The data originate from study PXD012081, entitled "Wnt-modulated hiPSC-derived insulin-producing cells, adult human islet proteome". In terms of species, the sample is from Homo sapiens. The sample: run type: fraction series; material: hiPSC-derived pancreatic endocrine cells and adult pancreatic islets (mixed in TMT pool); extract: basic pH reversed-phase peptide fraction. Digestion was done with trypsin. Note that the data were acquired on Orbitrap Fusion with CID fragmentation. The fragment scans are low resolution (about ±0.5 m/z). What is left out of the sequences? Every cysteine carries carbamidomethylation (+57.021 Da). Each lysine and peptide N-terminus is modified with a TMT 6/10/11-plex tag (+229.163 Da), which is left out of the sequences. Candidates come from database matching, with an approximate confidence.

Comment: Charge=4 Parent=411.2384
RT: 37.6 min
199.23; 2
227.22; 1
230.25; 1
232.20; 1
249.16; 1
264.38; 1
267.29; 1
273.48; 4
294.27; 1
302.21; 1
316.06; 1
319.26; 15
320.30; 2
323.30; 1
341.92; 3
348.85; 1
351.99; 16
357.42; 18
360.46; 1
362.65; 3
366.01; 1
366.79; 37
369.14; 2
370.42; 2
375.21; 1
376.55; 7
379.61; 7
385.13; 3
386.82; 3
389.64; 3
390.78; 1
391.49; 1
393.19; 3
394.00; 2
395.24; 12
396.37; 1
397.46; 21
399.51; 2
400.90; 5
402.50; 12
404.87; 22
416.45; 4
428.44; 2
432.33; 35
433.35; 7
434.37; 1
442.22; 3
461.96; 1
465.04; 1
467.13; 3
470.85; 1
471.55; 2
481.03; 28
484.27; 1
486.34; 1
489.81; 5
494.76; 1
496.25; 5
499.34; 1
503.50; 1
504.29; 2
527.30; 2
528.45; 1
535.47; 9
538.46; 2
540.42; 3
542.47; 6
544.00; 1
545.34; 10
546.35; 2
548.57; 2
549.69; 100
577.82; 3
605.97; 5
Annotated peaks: 319.26: y3 +SGR; 432.33: y4 +L; 545.34: y5 +I; 341.92: y6^2 +H; 351.99: b2^2 +KD; 481.03: b4^2 +EE; 549.69: b5^2 +H; 366.79: b5^3; 605.97: b6^2 +I; 397.46: y7-H2O^2; 433.35: y4 13C; 546.35: y5 13C
Candidate peptides:
#1 KDEEHILSGR [very high, 99%]
PTMs: only the fixed ones
Calculated monoisotopic mass: 1640.9252 Da
Mass error: -0.4 ppm
Intensity explained: 58%
Bond coverage: 5 of 9
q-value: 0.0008
From protein: GPALPP motifs-containing protein 1 (GPALPP1, Q8IXQ4)
Taxon: Homo sapiens